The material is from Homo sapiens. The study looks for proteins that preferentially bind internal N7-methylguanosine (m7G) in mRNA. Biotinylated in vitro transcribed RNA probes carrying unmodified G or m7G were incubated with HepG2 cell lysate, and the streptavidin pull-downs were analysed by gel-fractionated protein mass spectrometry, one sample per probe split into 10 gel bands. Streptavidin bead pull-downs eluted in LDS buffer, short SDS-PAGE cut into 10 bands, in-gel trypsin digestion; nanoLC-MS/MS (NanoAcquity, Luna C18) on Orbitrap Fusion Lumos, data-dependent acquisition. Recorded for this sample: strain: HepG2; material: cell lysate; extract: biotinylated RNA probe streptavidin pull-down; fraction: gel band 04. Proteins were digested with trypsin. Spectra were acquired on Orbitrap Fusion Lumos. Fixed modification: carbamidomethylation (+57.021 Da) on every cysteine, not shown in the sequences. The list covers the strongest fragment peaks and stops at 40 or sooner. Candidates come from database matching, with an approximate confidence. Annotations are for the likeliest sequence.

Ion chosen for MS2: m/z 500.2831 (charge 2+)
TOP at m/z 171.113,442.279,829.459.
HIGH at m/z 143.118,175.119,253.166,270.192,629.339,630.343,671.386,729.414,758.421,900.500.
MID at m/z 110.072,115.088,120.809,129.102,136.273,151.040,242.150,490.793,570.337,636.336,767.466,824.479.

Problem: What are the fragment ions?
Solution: {"175.119": "y1 +R", "442.279": "y4 +PLG", "570.337": "y5 +Q", "671.386": "y6 +T", "758.421": "y7 +S", "829.459": "y8 +A", "900.500": "y9 +A", "171.113": "b2 +VA", "242.150": "b3 +A", "143.118": "a2"}

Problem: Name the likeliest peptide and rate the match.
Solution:
1. VAASTQPLGR (confident)